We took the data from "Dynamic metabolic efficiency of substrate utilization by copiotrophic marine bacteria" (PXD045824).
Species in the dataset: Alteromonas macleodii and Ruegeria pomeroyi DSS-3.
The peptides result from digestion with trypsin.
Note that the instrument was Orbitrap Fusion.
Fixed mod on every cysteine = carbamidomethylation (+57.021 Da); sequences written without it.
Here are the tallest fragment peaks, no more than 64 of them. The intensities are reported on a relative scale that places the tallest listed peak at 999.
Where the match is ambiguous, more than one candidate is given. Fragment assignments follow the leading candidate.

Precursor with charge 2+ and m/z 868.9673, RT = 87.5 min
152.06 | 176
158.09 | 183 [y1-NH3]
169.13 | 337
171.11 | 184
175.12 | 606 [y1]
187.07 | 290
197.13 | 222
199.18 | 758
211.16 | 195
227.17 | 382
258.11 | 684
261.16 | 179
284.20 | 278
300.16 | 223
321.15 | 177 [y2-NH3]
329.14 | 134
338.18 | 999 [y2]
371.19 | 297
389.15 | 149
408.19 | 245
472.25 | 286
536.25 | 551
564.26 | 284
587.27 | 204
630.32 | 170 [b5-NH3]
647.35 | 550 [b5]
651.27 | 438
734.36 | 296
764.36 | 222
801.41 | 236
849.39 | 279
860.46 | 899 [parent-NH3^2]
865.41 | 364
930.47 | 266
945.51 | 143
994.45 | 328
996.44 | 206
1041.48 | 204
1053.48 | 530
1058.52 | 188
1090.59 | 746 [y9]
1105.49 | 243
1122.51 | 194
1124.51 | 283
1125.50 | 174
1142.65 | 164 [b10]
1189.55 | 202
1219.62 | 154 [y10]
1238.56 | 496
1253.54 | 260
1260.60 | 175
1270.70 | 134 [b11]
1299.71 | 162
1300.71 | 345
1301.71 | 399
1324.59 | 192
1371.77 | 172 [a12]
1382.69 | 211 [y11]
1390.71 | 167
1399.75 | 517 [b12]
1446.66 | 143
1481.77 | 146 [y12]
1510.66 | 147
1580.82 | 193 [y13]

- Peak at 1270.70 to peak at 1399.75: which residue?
  For a gap of 129.05, the match is glutamate (E), with residue mass 129.04.

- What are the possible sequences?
  RVVYEPVSLVQEYR
Confidence: near certain, 99%
Probably mixed in: LLGEAMQETIDGAM[+15.9949]NK, charge 2, m/z 868.91; its peaks: b2 227.17, y2 261.16, b3 284.20, y3 408.19, y5 536.25, y6 651.27, y7 764.36, y8 865.41, y9 994.45, y10 1122.51, y11 1253.54, y12 1324.59, y14 1510.66